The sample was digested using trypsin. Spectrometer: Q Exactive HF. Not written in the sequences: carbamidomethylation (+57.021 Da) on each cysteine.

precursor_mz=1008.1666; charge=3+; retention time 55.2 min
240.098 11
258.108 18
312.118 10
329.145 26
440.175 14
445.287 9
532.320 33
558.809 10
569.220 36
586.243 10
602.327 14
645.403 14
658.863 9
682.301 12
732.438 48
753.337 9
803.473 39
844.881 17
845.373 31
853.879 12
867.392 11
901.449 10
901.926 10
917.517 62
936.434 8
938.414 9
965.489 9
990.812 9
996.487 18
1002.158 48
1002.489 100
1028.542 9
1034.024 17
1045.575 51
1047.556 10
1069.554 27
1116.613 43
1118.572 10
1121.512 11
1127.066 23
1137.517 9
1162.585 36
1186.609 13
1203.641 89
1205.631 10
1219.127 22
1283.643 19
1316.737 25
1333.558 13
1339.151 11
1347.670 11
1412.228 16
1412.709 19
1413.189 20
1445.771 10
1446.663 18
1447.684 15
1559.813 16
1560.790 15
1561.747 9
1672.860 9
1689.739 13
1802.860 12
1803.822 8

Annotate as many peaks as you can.
p-NH3+++ (1002.489); y12 (1203.641); y9 (917.517); y10 (1045.575); p-H2O+++ (1002.158); y7 (732.438); y11 (1116.613); y8 (803.473); y22++ (1162.585); b5-NH3 (569.220); y5 (532.320); b15-NH3++ (845.373); y20++ (1069.554); b3 (329.145); y13 (1316.737); y21++ (1127.066); y23++ (1219.127); y24++ (1283.643); EQ internal (258.108); b13-NH3 (1446.663); b15-H2O++ (844.881); y19++ (1034.024); y15 (1559.813); b4-NH3 (440.175); y12++ (602.327); y6 (645.403); y12-NH3 (1186.609); b15-NH3 (1689.739); b12-NH3 (1333.558); b6-NH3 (682.301); b15++ (853.879); y25-NH3++ (1339.151); EQ-H2O internal (240.098); y25++ (1347.670); b8-H2O (867.392); y14 (1445.771); b3-NH3 (312.118); b5 (586.243); y11++ (558.809); y10-NH3 (1028.542); b21-NH3++ (1137.517); b9-H2O (938.414); y4 (445.287); y13++ (658.863); b7-NH3 (753.337)

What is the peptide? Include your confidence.
QAEQELADAHEQLNELSAQNASISAAKR
Confidence: near certain, 98%

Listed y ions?
y4, y5, y6, y7, y8, y9, y10, y11, y12, y13, y14, y15, y19, y20, y21, y22, y23, y24 and y25.